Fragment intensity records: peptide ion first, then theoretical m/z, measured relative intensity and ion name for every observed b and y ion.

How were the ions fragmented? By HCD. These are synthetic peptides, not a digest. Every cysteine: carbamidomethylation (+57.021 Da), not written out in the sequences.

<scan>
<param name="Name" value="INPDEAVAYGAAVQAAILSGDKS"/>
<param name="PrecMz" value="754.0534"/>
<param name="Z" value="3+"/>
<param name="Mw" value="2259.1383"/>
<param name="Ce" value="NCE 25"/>
<mz>106.050 228.134 234.145 406.193 493.225 495.267 544.801 569.257 580.320 606.309 640.294 719.393 725.880 739.362 761.399 790.430 810.399 861.468 973.463 989.526 1017.013 1030.484 1088.595 1101.521 1159.632 1172.558 1287.690</mz>
<intensity>10 97 21 55 90 14 17 55 7 69 24 62 97 48 7 83 52 90 31 100 48 17 48 14 28 31 24</intensity>
<ion>"y1" "b2" "y2" "y4" "y5" "y10 2+" "y11 2+" "b5" "y12 2+" "y6" "b6" "y7" "y15 2+" "b7" "y16 2+" "y8" "b8" "y9" "b9" "y10" "y21 2+" "b10" "y11" "b11" "y12" "b12" "y14"</ion>
</scan>

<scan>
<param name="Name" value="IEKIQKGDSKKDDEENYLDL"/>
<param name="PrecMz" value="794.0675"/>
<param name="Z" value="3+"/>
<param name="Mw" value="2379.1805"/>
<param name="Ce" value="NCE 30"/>
<mz>132.102 243.134 247.129 360.213 371.229 456.761 484.313 523.276 612.372 740.466 743.399 807.920 872.442 912.515 929.463 1010.995 1067.537 1069.534 1125.050</mz>
<intensity>42 38 100 11 17 6 32 4 15 6 13 8 23 21 75 85 23 13 23</intensity>
<ion>"y1" "b2" "y2" "y3" "b3" "b8 2+" "b4" "y4" "b5" "b6" "b13 2+" "b14 2+" "b15 2+" "b8" "b16 2+" "b17 2+" "b18 2+" "y18 2+" "b19 2+"</ion>
</scan>

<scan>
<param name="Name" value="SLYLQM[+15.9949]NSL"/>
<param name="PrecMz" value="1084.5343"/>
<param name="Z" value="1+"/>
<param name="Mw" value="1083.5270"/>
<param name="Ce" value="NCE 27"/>
<mz>364.187 477.271 480.212 605.329 608.271 721.355 752.365 866.408 884.418 953.440</mz>
<intensity>100 35 68 39 71 57 35 39 32 39</intensity>
<ion>"b3" "b4" "y4" "b5" "y5" "y6" "b6" "b7" "y7" "b8"</ion>
</scan>

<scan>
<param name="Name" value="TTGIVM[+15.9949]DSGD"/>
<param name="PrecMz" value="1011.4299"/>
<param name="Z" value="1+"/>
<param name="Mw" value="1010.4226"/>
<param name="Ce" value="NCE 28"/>
<mz>203.103 260.124 278.098 373.208 393.125 472.277 540.161 619.312 639.229 734.339 809.335 821.371 910.382</mz>
<intensity>9 42 5 52 11 32 100 15 68 28 17 6 5</intensity>
<ion>"b2" "b3" "y3" "b4" "y4" "b5" "y5" "b6" "y6" "b7" "y8" "b8" "y9"</ion>
</scan>

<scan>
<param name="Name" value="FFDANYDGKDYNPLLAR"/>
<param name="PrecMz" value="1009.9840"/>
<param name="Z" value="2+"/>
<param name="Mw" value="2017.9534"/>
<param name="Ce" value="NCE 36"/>
<mz>175.119 246.156 295.144 359.240 410.171 472.324 481.208 545.306 569.377 573.817 595.251 631.330 683.420 712.862 758.314 769.884 805.402 846.483 862.916 961.510 1089.605 1146.627 1173.485 1261.654 1424.717 1450.591 1538.760 1609.797 1724.824</mz>
<intensity>46 36 36 26 88 8 8 2 88 6 6 6 32 4 3 4 3 100 1 65 13 73 1 48 24 1 13 4 5</intensity>
<ion>"y1" "y2" "b2" "y3" "b3" "y4" "b4" "y9 2+" "y5" "y10 2+" "b5" "y11 2+" "y6" "y12 2+" "b6" "y13 2+" "y14 2+" "y7" "y15 2+" "y8" "y9" "y10" "b10" "y11" "y12" "b12" "y13" "y14" "y15"</ion>
</scan>

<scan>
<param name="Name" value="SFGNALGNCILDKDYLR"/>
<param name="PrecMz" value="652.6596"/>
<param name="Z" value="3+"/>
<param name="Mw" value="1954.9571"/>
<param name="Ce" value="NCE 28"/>
<mz>175.119 235.108 292.129 347.698 406.172 451.266 461.753 477.209 566.293 590.293 598.311 647.315 655.332 683.843 694.388 740.385 775.903 809.415 832.925 861.436 922.499 1035.583 1195.614 1366.678</mz>
<intensity>4 24 7 1 4 8 1 7 4 2 3 6 6 60 10 48 28 7 19 100 10 4 3 5</intensity>
<ion>"y1" "b2" "b3" "y5 2+" "b4" "y3" "y7 2+" "b5" "y4" "b6" "y9 2+" "b7" "y10 2+" "y11 2+" "y5" "y12 2+" "y13 2+" "y6" "y14 2+" "y15 2+" "y7" "y8" "y9" "y11"</ion>
</scan>